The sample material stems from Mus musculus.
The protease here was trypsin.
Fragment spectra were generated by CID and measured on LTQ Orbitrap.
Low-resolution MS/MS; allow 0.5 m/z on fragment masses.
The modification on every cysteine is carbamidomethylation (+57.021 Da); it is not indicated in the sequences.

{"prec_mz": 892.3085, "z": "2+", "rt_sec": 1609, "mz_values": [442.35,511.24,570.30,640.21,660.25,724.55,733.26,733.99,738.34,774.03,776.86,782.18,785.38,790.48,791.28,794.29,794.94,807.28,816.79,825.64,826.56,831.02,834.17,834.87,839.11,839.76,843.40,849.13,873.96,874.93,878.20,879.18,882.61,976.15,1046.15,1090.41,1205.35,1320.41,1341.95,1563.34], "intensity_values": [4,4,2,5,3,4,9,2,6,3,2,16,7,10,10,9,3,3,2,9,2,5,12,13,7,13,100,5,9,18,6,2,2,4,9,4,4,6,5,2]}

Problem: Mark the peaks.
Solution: 442.35 [b4]; 511.24 [b5-H3PO4]; 640.21 [b6-H3PO4]; 733.26 [b13-H3PO4^2+]; 738.34 [b6]; 782.18 [b13^2+]; 791.28 [y7-NH3 or b14-H3PO4^2+]; 807.28 [b7-H3PO4]; 839.76 [b14^2+]; 843.40 [prec-H3PO4^2+]; 878.20 [b8-H3PO4]; 976.15 [b8]; 1046.15 [y9]; 1090.41 [b9]; 1205.35 [b10]; 1320.41 [b11]; 1563.34 [b13]

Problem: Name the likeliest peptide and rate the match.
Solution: TRLAS[Phospho]ES[Phospho]ANDDNEDS
Confidence: highly likely, 85%
Also possible: T[Phospho]RLASES[Phospho]ANDDNEDS [less likely, 10%]
The doubt is over which residue is modified.

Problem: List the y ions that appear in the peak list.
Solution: y9.

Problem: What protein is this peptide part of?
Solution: Hepatoma-derived growth factor-related protein 2 (Hdgfl2, Q3UMU9), residues 655 to 669.

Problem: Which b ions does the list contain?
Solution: b4, b6, b8, b9, b10, b11, b13 and b14.